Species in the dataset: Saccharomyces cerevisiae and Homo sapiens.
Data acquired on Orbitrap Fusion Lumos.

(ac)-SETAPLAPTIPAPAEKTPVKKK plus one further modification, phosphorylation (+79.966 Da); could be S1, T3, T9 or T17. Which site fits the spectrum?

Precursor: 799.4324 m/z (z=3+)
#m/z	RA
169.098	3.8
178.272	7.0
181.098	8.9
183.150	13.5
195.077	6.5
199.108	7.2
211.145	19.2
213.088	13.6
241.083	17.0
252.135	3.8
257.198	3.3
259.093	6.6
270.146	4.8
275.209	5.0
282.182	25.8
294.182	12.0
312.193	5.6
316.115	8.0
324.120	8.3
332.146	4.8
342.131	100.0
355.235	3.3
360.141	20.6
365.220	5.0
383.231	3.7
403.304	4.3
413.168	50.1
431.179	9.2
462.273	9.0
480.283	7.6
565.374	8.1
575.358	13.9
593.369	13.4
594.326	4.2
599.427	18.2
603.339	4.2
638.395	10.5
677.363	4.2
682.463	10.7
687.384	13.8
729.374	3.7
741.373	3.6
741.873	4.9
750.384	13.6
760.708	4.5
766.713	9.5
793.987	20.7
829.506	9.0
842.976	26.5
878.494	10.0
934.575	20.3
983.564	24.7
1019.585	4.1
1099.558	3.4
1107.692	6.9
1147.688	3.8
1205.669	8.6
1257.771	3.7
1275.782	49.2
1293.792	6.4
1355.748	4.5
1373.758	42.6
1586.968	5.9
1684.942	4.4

The modified site is T17, giving (ac)-SETAPLAPTIPAPAEKT(ph)PVKKK. Ion(s) y12++ at 687.384, y10 at 1205.669 and y12 at 1373.758: match for T17, no match for T9. The evidence from y15++ at 842.976, y18++ at 983.564 and y12 at 1373.758 fits T17 and not T3. The observation of y15++ at 842.976, y18++ at 983.564 and y12 at 1373.758 is consistent with T17 and inconsistent with S1.

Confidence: 99%
Annotation: {"169.098": "int. AP", "181.098": "int. PT-H2O", "183.150": "int. PL-CO", "199.108": "int. PT", "211.145": "int. PL", "241.083": "b2-H2O", "252.135": "int. TAP-H2O", "257.198": "y2-H2O", "259.093": "b2", "270.146": "int. TAP", "275.209": "y2", "282.182": "int. APL", "294.182": "int. PTI-H2O", "312.193": "int. PTI", "332.146": "a3", "342.131": "b3-H2O", "360.141": "b3", "383.231": "int. TAPL", "403.304": "y3", "413.168": "b4-H2O", "431.179": "b4", "480.283": "int. PLAPT", "593.369": "int. PLAPTI", "594.326": "int. PAPAEK", "599.427": "y5", "603.339": "y10++", "638.395": "y12-H3PO4++", "682.463": "y6-H3PO4", "687.384": "y12++", "793.987": "y15-H3PO4++", "829.506": "y16-H3PO4++", "842.976": "y15++", "878.494": "y16++", "934.575": "y18-H3PO4++", "983.564": "y18++", "1107.692": "y10-H3PO4", "1205.669": "y10", "1275.782": "y12-H3PO4", "1355.748": "y12-H2O", "1373.758": "y12", "1586.968": "y15-H3PO4", "1684.942": "y15"}